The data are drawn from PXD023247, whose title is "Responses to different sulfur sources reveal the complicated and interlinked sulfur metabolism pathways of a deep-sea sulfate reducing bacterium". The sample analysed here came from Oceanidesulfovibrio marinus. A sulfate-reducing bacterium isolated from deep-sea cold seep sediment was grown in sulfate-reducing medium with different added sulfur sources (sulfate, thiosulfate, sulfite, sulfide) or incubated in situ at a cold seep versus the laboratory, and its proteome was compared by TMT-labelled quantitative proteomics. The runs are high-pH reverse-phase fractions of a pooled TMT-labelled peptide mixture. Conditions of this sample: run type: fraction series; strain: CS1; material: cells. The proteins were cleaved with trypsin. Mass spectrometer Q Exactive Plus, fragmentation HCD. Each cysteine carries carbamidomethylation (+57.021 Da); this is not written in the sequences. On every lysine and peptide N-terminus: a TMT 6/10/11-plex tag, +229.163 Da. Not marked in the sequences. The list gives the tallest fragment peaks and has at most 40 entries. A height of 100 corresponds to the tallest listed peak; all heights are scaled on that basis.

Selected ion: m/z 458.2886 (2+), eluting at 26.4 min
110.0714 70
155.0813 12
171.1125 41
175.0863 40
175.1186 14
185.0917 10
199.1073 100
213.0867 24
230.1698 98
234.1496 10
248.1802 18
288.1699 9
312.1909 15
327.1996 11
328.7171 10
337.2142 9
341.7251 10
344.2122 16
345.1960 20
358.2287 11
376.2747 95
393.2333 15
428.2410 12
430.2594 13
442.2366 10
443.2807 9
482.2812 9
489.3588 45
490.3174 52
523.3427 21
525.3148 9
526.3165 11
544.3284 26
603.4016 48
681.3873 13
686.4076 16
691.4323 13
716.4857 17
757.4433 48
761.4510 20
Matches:
1) AAAAARR	0.25
Measured neutral mass: 914.563 Da
Peaks accounted for: 175.12 (y1), 230.17 (cleaved tag), 443.28 (b3), 544.33 (y5)